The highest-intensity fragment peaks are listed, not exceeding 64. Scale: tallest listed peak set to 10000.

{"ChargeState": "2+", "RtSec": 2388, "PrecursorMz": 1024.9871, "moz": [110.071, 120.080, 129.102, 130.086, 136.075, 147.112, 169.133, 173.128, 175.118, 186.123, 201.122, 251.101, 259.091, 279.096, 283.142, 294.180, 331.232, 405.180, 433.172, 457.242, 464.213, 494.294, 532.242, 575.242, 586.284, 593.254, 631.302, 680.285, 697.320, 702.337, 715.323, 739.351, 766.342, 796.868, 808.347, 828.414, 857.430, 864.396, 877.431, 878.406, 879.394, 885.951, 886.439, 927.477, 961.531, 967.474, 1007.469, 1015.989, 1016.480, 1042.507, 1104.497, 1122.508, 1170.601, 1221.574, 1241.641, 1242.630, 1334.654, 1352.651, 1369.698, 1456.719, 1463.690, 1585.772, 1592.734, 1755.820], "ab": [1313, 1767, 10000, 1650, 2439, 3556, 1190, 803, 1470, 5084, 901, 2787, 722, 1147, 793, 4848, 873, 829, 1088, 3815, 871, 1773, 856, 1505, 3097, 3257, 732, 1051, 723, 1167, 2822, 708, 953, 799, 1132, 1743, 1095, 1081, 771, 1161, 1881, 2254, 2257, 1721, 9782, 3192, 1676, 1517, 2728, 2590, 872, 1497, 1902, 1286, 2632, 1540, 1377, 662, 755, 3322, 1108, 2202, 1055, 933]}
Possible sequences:
- DYGKESQAKDVIEEYFK (confidence 0.99)
Modifications: none; Error: -6.9 ppm; Bonds covered: 16 of 16; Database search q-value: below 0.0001; Protein: Small ribosomal subunit protein eS12 (RPS12, P25398)
Peak identities: y1 (147.112), y2 (294.180), y3 (457.242), y4 (586.284), y5 (715.323), y6 (828.414), y7 (927.477), y8 (1042.507), y9 (1170.601), y10 (1241.641), y11 (1369.698), y12 (1456.719), y13 (1585.772), y14 2+ (857.430), y15 2+ (885.951), y16 2+ (967.474), b2 (279.096), b4 (464.213), b5 (593.254), b6 (680.285), b7 (808.347), b8 (879.394), b9 (1007.469), b10 (1122.508), b11 (1221.574), b12 (1334.654), b13 (1463.690), b14 (1592.734), b14 2+ (796.868), b15 (1755.820), b15 2+ (878.406), y1-H2O (129.102), y1-NH3 (130.086), y5-H2O (697.320), y11-NH3 (1352.651), y15-NH3 2+ (877.431), b5-H2O (575.242), b10-H2O (1104.497), a2 (251.101), prec-H2O 2+ (1015.989), prec-NH3 2+ (1016.480), int(GK) (186.123), int(EE) (259.091), imm(F) (120.080), imm(Y) (136.075)

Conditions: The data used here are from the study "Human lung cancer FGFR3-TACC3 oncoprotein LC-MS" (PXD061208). The sample was obtained from Homo sapiens. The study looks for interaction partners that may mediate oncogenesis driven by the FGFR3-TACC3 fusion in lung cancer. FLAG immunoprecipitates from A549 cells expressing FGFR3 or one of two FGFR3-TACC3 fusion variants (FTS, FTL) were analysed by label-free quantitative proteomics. Recorded for this sample: strain: A549; material: cell lysate immunoprecipitate; extract: anti-FLAG immunoprecipitation. The proteins were cleaved with trypsin. The fragmentation method was HCD, and the measurements were made on Orbitrap Exploris 480.